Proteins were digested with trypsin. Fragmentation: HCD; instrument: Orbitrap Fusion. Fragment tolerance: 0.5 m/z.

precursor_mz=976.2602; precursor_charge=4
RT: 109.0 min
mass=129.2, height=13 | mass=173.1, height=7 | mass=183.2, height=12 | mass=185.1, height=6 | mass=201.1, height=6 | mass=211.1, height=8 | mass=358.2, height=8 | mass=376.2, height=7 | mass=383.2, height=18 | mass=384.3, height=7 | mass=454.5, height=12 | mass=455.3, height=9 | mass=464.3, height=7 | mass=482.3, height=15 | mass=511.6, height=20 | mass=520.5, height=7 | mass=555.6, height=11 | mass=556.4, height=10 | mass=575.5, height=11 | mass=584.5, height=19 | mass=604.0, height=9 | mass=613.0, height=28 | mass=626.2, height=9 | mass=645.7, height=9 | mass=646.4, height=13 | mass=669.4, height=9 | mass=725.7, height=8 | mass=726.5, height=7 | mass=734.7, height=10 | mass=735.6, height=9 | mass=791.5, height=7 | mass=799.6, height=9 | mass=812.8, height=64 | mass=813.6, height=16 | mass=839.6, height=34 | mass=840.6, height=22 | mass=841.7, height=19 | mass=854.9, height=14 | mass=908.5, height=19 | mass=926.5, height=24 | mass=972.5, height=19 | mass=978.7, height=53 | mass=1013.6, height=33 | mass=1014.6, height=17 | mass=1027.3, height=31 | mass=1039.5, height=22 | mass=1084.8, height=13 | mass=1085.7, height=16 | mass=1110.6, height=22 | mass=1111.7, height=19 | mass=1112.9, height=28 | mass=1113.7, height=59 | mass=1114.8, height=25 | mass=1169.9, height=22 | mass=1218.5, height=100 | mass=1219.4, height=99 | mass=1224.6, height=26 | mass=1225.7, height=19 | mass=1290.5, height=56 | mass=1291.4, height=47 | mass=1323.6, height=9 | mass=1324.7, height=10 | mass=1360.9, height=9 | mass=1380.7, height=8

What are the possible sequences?
#1 KGPADSLGLSIAGGVGSPLGDVPIFIAMMHPNGVAAQTQK - 99%

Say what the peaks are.
358.2,y3-H2O
376.2,y3
520.5,b11 2+
556.4,b6
584.5,b13 2+
613.0,b14 2+
646.4,y6
669.4,b7
734.7,b17 2+
812.8,y23 3+
839.6,b19 2+
908.5,b10-H2O
926.5,b10
1013.6,y10
1014.6,y10 13C
1027.3,y19 2+
1039.5,b11
1084.8,y20 2+
1110.6,b12
1111.7,b12 13C
1112.9,y21 2+
1169.9,y22 2+
1218.5,y23 2+
1224.6,b14
1225.7,b14 13C
1290.5,y25 2+
1323.6,b15
1380.7,b16

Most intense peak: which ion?
That's y23 2+ at m/z 1218.5, in other words the last 23 residues (PLGDVPIFIAMMHPNGVAAQTQK), charge 2+.